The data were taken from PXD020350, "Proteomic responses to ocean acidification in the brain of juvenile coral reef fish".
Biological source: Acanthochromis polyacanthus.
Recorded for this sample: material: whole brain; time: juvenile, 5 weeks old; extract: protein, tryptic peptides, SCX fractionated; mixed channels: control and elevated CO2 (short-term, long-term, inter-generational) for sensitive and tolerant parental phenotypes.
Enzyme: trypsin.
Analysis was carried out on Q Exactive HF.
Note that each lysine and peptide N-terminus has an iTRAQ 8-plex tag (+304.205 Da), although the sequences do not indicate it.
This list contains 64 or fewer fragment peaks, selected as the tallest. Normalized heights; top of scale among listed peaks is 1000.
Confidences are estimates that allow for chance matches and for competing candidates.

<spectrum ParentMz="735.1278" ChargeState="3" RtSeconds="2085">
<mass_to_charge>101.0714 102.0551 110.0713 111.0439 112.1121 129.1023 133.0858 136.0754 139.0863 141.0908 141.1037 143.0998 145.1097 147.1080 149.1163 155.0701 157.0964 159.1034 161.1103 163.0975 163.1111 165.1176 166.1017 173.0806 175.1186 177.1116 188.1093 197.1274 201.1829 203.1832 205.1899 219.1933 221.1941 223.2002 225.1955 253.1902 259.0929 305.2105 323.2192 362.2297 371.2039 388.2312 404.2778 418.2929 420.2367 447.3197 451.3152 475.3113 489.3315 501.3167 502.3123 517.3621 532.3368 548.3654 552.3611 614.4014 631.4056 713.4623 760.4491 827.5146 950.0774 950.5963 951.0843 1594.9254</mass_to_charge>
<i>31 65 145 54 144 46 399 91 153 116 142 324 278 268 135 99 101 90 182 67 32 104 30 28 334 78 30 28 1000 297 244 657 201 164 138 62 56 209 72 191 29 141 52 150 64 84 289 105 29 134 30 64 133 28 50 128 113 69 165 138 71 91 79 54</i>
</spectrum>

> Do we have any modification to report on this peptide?
None to report.

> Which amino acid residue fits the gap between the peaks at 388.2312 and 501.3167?
They sit 113.0855 apart, and that matches leucine or isoleucine (L/I) (residue mass 113.0841).

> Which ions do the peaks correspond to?
y1 at 175.1186; y4 at 388.2312; y5 at 501.3167; y6 at 614.4014; y7 at 713.4623; y8 at 827.5146; b1 at 362.2297; b2 at 475.3113; b3 at 532.3368; b4 at 631.4056; b5 at 760.4491; y4-NH3 at 371.2039; a2 at 447.3197; E immonium at 102.0551; cleaved tag at 305.2105

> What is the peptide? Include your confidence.
GLGVEIAKNVILGGVR (99%)

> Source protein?
E1 ubiquitin-activating enzyme (A0A3Q1GLA4), residues 82 to 97; the same sequence is also encoded elsewhere (other genes: 1).

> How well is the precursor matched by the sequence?
That is an error of -2.6 ppm, since the calculated m/z is 735.1297.